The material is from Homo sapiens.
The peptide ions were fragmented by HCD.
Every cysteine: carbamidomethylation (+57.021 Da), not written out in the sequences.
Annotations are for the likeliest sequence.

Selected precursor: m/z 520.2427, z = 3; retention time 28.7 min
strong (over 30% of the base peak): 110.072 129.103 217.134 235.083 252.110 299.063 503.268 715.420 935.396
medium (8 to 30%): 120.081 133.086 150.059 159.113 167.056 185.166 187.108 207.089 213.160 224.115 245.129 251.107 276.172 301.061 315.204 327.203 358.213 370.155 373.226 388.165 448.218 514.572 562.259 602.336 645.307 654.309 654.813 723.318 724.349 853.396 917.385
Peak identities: 110.072 -> imm(H) | 120.081 -> imm(F) | 150.059 -> y(1) | 217.134 -> int. PF-CO | 224.115 -> a(2) | 235.083 -> b(2)-NH3 | 245.129 -> int. PF | 251.107 -> y(2) | 252.110 -> b(2) | 276.172 -> int. FK | 370.155 -> y(3)-H2O | 373.226 -> int. PFK | 388.165 -> y(3) | 514.572 -> prec-NH3 3+ | 645.307 -> y(11)-H2O 2+ | 654.309 -> y(11) 2+ | 654.813 -> b(11) 2+ | 723.318 -> y(6) | 917.385 -> y(8)-H2O | 935.396 -> y(8)
Candidate: NHPFKPDATYHTM
Confidence in the match: near certain
Calculated mass: 1557.7034 Da
Explained intensity: 55%
From protein: POU domain, class 4, transcription factor 3 (POU4F3, Q15319)
Neutral mass: 1557.706 Da
Order not fixed by the main ion series: N1-H2, P3-K5, P6-D7, A8-Y10